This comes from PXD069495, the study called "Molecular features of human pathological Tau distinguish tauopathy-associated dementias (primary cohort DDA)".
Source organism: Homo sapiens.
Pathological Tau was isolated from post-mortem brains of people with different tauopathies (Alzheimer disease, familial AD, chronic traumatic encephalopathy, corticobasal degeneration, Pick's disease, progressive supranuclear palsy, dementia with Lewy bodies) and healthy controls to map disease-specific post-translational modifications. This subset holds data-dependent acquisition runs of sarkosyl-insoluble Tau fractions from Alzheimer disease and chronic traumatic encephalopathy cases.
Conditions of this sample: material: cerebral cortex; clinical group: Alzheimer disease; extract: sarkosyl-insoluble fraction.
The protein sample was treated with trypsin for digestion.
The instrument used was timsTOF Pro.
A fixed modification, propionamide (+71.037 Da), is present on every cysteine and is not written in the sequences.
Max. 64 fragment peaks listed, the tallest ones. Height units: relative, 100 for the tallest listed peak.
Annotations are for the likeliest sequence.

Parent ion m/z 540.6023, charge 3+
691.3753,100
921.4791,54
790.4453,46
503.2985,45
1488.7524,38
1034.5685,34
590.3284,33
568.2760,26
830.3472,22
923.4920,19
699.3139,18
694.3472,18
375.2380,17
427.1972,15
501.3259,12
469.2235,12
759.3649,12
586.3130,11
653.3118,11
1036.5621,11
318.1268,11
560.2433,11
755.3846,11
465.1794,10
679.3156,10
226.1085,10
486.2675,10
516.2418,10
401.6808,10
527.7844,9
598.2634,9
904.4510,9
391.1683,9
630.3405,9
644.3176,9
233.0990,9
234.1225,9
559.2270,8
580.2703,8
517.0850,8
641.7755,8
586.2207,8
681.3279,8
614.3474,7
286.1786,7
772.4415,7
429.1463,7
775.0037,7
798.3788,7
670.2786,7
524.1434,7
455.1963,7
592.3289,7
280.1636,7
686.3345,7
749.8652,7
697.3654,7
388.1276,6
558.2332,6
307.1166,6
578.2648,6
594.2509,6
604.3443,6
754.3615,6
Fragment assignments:
| m/z | ion |
|---|---|
| 375.2380 | y(3) |
| 503.2985 | y(4) |
| 590.3284 | y(5) |
| 691.3753 | y(6) |
| 790.4453 | y(7) |
| 921.4791 | y(8) |
| 1034.5685 | y(9) |
| 586.3130 | y(10)^2+ |
| 694.3472 | y(12)^2+ |
| 1488.7524 | y(13) |
| 233.0990 | b(2) |
| 586.2207 | b(5) |
| 699.3139 | b(6) |
| 830.3472 | b(7) |
| 486.2675 | y(4)-NH3 |
| 772.4415 | y(7)-H2O |
| 904.4510 | y(8)-NH3 |
| 558.2332 | a(5) |
| 469.2235 | int SHLM |
Call: MTESHLMVTSQSLR (confident)
PTMs: none
Chemical formula: C66H114N20O23S2
Precursor mass error: +2.7 ppm
Share of listed intensity explained: 55%
Cleavages seen: 10 of 13
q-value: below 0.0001
Species: Homo sapiens